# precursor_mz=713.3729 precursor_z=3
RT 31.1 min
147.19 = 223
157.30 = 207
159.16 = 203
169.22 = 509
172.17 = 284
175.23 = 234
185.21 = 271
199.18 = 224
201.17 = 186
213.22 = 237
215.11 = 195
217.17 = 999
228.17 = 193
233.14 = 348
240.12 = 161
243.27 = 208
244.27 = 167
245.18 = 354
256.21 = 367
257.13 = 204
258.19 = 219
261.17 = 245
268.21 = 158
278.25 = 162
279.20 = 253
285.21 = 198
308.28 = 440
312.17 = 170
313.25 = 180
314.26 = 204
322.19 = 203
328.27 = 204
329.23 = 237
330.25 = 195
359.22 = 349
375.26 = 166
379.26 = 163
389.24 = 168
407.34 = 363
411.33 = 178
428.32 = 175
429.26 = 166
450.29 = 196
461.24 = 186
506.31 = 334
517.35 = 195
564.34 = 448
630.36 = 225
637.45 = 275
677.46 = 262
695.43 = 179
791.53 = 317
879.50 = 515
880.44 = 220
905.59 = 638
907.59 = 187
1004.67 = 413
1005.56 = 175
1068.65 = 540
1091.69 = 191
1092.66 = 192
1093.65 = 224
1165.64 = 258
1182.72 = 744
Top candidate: LGHVVMGGQPASPYQQLVEK (almost certain)
Formula: C95H152N26O28S
Precursor error: -1.0 ppm
Share of listed intensity explained: 24%
Bond coverage: 10 of 19
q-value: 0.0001
Neutral mass: 2137.097 Da
Residues the ladder does not order: L1-H3, G7-Q9, P10-A11, Y14-L17, V18-E19
Peak annotations:
147.19 = 223 <y1>
157.30 = 207 <?>
159.16 = 203 <?>
169.22 = 509 <?>
172.17 = 284 <?>
175.23 = 234 <?>
185.21 = 271 <?>
199.18 = 224 <?>
201.17 = 186 <?>
213.22 = 237 <?>
215.11 = 195 <?>
217.17 = 999 <?>
228.17 = 193 <?>
233.14 = 348 <?>
240.12 = 161 <?>
243.27 = 208 <?>
244.27 = 167 <?>
245.18 = 354 <?>
256.21 = 367 <?>
257.13 = 204 <?>
258.19 = 219 <y2-H2O>
261.17 = 245 <?>
268.21 = 158 <?>
278.25 = 162 <?>
279.20 = 253 <?>
285.21 = 198 <?>
308.28 = 440 <b3>
312.17 = 170 <?>
313.25 = 180 <?>
314.26 = 204 <?>
322.19 = 203 <?>
328.27 = 204 <?>
329.23 = 237 <?>
330.25 = 195 <?>
359.22 = 349 <?>
375.26 = 166 <y3>
379.26 = 163 <?>
389.24 = 168 <b4-H2O>
407.34 = 363 <b4>
411.33 = 178 <?>
428.32 = 175 <?>
429.26 = 166 <?>
450.29 = 196 <?>
461.24 = 186 <?>
506.31 = 334 <b5>
517.35 = 195 <?>
564.34 = 448 <?>
630.36 = 225 <y11++>
637.45 = 275 <b6>
677.46 = 262 <?>
695.43 = 179 <?>
791.53 = 317 <?>
879.50 = 515 <b9>
880.44 = 220 <b9 M+1>
905.59 = 638 <?>
907.59 = 187 <y7>
1004.67 = 413 <y8>
1005.56 = 175 <y8 M+1>
1068.65 = 540 <?>
1091.69 = 191 <y9>
1092.66 = 192 <?>
1093.65 = 224 <?>
1165.64 = 258 <?>
1182.72 = 744 <?>

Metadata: The sample comes from Apis mellifera. The sample: material: hemocytes; extract: cell-surface tryptic shaving peptides. Proteins were subjected to digestion with trypsin. Measured on Orbitrap Exploris 240 (HCD). Fragment m/z values are accurate only to about 0.5.